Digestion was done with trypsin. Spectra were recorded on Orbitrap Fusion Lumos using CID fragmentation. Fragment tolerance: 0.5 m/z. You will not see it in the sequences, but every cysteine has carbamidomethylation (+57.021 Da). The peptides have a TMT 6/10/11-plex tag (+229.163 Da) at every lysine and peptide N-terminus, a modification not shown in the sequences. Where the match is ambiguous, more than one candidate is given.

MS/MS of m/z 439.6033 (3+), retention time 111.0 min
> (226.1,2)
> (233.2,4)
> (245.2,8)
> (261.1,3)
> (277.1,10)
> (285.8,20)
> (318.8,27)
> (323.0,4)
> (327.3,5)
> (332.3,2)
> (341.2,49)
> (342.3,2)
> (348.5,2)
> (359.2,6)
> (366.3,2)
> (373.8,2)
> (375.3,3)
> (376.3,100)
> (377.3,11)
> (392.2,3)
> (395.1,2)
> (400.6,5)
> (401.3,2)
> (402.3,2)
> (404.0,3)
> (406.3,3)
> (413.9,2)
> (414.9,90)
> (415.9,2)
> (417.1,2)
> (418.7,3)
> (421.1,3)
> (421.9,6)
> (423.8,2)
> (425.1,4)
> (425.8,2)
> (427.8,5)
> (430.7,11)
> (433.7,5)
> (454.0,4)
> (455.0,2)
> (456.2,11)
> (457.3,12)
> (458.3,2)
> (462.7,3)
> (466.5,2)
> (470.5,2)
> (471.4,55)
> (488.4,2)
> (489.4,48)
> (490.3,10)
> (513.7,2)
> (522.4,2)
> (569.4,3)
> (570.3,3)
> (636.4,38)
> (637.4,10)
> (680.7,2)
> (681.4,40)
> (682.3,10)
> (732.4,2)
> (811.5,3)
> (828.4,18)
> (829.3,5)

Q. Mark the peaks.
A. 376.3 -> y1 +K | 489.4 -> y2 +I | 245.2 -> y2++ | 636.4 -> y3 +F | 318.8 -> y3++ | 456.2 -> b2 +EP | 277.1 -> b3++ +P | 681.4 -> b4 +Q | 341.2 -> b4++ | 828.4 -> b5 +F | 414.9 -> b5++ | 471.4 -> b6++ +I | 377.3 -> y1 M+1 | 490.3 -> y2 M+1 | 637.4 -> y3 M+1 | 682.3 -> b4 M+1 | 829.3 -> b5 M+1

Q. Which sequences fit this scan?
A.
1) EPPQFIK [firm]